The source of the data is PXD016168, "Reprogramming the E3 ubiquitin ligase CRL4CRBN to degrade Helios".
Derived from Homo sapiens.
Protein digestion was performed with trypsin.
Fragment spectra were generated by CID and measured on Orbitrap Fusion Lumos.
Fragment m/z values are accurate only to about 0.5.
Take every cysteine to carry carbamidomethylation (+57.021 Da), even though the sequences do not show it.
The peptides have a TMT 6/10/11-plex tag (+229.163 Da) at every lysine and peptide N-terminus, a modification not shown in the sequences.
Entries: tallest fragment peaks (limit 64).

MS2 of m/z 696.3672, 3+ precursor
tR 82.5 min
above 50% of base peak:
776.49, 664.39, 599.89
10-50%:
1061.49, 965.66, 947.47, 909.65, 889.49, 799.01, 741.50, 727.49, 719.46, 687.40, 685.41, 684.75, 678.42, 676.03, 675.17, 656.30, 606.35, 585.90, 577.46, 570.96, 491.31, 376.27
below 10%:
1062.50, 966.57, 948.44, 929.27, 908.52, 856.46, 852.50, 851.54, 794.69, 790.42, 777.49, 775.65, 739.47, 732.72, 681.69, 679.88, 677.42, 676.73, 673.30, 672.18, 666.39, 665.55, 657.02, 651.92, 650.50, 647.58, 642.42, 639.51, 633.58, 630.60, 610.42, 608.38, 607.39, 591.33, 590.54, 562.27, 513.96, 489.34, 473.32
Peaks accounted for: 376.27 y1+ +K, 491.31 y2+ +D, 606.35 y3+ +N(deam), 719.46 y4+ +I, 776.49 y5+ +G, 889.49 y6+ +L, 513.96 y7++ +H, 570.96 y8++ +N, 489.34 b2+ +VC, 947.47 b6+, 1061.49 b7+ +N, 599.89 b8++ +H, 656.30 b9++ +L, 741.50 b11++ +GI, 799.01 b12++ +N(deam), 856.46 b13++ +D, 473.32 y2-H2O+, 684.75 b10++ or y10++, 607.39 y3+ 13C, 777.49 y5+ 13C, 948.44 b6+ 13C, 1062.50 b7+ 13C
Top hit: VCTELDNHLGIN(deam)DK (99%)
Modifications: deamidation on N12
Calculated mass: 2086.0771 Da
Precursor error: +1.3 ppm
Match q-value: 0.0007
From protein: ATP-dependent RNA helicase DHX8 (DHX8, Q14562)
Taxon: Homo sapiens
Neutral mass: 2086.080 Da